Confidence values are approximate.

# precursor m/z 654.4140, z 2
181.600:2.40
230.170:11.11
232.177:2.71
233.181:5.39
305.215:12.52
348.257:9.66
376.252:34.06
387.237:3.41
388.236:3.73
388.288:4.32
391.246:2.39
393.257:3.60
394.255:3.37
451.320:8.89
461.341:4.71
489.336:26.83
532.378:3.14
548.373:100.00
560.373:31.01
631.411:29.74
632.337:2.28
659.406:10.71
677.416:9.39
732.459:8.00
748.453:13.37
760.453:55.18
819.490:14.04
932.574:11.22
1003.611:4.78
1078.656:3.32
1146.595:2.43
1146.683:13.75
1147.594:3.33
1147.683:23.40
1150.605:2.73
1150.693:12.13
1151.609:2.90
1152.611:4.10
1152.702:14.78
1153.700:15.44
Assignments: 451.320 is y1 | 548.373 is y2 | 677.416 is y3 | 748.453 is y4 | 819.490 is y5 | 932.574 is y6 | 376.252 is b1 | 489.336 is b2 | 560.373 is b3 | 631.411 is b4 | 760.453 is b5 | 659.406 is y3-H2O | 348.257 is a1 | 461.341 is a2 | 532.378 is a3 | 732.459 is a5 | 305.215 is cleaved tag
Rank 1: [+304.2071]-ALAAEPK[+304.2071]
P(correct): 0.99
Formula: C47[13C]14H104N10[15N]4O16; Monoisotopic mass: 1306.8106 Da; Share of listed intensity explained: 72%; Species: Mus musculus; Cleavage: one end was not made by the enzyme

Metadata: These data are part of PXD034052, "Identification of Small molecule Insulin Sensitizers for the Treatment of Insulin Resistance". The sample originates from Mus musculus. Digest: trypsin. Instrument: Orbitrap Eclipse (fragmentation by HCD).